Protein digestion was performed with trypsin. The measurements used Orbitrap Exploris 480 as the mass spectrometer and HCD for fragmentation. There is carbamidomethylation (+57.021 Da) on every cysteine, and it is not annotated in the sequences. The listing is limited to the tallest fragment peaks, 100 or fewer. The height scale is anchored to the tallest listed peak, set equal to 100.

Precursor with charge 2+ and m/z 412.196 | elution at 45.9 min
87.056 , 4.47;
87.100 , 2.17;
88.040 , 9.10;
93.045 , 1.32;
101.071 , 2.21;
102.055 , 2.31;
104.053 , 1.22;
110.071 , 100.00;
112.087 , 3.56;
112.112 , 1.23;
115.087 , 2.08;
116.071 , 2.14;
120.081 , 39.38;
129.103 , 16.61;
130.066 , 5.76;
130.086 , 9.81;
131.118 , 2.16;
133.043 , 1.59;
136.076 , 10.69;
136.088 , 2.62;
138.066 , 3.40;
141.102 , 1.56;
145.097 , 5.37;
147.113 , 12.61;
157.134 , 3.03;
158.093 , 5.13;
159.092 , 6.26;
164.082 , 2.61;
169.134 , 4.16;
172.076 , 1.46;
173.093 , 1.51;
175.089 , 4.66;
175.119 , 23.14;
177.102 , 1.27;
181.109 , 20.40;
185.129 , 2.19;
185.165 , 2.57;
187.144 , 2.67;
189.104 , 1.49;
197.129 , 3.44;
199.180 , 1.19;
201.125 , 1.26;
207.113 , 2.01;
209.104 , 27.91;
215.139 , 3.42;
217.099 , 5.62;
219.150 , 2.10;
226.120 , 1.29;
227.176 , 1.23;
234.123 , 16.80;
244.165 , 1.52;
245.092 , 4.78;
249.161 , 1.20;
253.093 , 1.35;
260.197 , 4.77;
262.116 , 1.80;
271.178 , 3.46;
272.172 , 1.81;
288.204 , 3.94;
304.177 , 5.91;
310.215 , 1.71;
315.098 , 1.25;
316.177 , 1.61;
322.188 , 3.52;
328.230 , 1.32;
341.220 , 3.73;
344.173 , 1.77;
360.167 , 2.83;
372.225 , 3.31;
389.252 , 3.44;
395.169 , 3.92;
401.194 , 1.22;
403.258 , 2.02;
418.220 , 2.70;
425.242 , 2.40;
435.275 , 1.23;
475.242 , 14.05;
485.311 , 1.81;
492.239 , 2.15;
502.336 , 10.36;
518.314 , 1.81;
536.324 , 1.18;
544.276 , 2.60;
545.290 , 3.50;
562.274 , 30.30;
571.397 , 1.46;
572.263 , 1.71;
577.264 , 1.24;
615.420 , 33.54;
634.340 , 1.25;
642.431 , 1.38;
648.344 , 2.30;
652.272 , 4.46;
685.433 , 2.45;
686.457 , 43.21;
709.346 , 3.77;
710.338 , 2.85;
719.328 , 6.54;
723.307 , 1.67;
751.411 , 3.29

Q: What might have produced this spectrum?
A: NFSGGWR
P(correct): 98%

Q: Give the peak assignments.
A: 87.056 -> a1+; 112.087 -> R-NH3 immonium; 120.081 -> F immonium; 158.093 -> y1-NH3+; 159.092 -> W immonium; 175.119 -> y1+; 234.123 -> a2+; 245.092 -> b2-NH3+; 262.116 -> b2+; 344.173 -> y2-NH3+; 401.194 -> y3-NH3+; 418.220 -> y3+; 475.242 -> y4+; 562.274 -> y5+; 709.346 -> y6+
Looks chimeric with: HAILTIR [z=2] - 209.104 -> b2+; 288.204 -> y2+; 322.188 -> b3+; 389.252 -> y3+; 435.275 -> b4+; 502.336 -> y4+; 536.324 -> b5+; 615.420 -> y5+; 686.457 -> y6+